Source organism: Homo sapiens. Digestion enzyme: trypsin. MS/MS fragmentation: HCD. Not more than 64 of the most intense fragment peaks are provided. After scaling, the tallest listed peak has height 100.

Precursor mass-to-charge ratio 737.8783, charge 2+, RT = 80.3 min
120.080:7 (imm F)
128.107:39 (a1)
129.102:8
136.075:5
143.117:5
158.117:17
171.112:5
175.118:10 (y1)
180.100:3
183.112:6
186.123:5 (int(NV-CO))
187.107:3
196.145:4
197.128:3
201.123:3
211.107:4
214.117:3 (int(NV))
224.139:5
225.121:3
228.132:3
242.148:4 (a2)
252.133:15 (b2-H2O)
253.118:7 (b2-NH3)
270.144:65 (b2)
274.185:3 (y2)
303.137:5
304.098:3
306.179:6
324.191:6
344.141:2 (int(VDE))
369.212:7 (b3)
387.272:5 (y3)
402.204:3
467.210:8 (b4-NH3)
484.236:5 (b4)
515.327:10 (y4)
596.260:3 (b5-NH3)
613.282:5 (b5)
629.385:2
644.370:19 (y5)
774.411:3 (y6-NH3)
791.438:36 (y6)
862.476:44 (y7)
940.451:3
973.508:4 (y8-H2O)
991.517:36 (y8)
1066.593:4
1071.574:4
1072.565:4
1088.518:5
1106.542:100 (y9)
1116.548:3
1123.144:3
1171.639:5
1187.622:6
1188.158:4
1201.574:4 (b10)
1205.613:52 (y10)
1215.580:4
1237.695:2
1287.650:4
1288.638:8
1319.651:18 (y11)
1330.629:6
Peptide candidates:
1. [Acetyl]-LNVDEAFEQLVR: 0.99
Mods: acetylation on the N-terminus
Molecular formula: C65H103N17O22
Calculated mass: 1473.7464 Da
Mass error: -2.9 ppm
Intensity explained: 75%
Bonds covered: 11 of 11